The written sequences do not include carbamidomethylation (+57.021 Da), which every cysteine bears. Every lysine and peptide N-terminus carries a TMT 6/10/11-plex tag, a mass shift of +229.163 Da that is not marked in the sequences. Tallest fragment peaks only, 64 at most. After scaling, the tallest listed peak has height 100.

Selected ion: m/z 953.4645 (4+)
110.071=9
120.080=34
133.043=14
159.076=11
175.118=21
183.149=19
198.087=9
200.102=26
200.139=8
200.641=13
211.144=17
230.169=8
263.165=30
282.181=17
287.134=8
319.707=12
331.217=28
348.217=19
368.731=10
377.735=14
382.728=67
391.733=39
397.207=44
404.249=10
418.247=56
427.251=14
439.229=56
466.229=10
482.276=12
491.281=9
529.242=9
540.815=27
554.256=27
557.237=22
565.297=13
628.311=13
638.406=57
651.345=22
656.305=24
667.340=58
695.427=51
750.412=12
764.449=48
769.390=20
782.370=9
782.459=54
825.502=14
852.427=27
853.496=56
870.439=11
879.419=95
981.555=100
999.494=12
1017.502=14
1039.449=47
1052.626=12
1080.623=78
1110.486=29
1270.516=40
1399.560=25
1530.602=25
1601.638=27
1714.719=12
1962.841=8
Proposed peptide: TPPLGSAQVPLADCVLTFLAMECACPDIDTYR
Match confidence: 99%
PTMs: only the fixed ones | Formula: C163[13C]4H265N40[15N]O52S4 | Cleavages seen: 21 of 31 | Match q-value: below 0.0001 | Neutral mass: 3809.829 Da
What each peak is:
110.071=9 ?
120.080=34 immonium F
133.043=14 immonium C(cam)
159.076=11 internal SA
175.118=21 y1
183.149=19 internal PL-CO
198.087=9 ?
200.102=26 internal AQ
200.139=8 ?
200.641=13 ?
211.144=17 internal PL
230.169=8 tag ion
263.165=30 ?
282.181=17 internal PLA
287.134=8 internal SAQ
319.707=12 ?
331.217=28 b1
348.217=19 ?
368.731=10 ?
377.735=14 ?
382.728=67 ?
391.733=39 ?
397.207=44 internal PLAD
404.249=10 ?
418.247=56 ?
427.251=14 ?
439.229=56 y3
466.229=10 ?
482.276=12 ?
491.281=9 ?
529.242=9 ?
540.815=27 ?
554.256=27 y4
557.237=22 internal PLADC
565.297=13 ?
628.311=13 ?
638.406=57 b4
651.345=22 ?
656.305=24 internal PLADCV
667.340=58 y5
695.427=51 b5
750.412=12 ?
764.449=48 b6-H2O
769.390=20 ?
782.370=9 y6
782.459=54 b6
825.502=14 a7
852.427=27 ?
853.496=56 b7
870.439=11 ?
879.419=95 y7
981.555=100 b8
999.494=12 ?
1017.502=14 ?
1039.449=47 y8
1052.626=12 a9
1080.623=78 b9
1110.486=29 y9
1270.516=40 y10
1399.560=25 y11
1530.602=25 y12
1601.638=27 y13
1714.719=12 y14
1962.841=8 y16

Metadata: The sample was prepared from Mus musculus. Conditions of this sample: strain: C57BL/6N; sex: male and female mixed in TMT set. The peptides result from digestion with trypsin. The mass spectrometer used was Orbitrap Exploris 240, with HCD as the fragmentation method.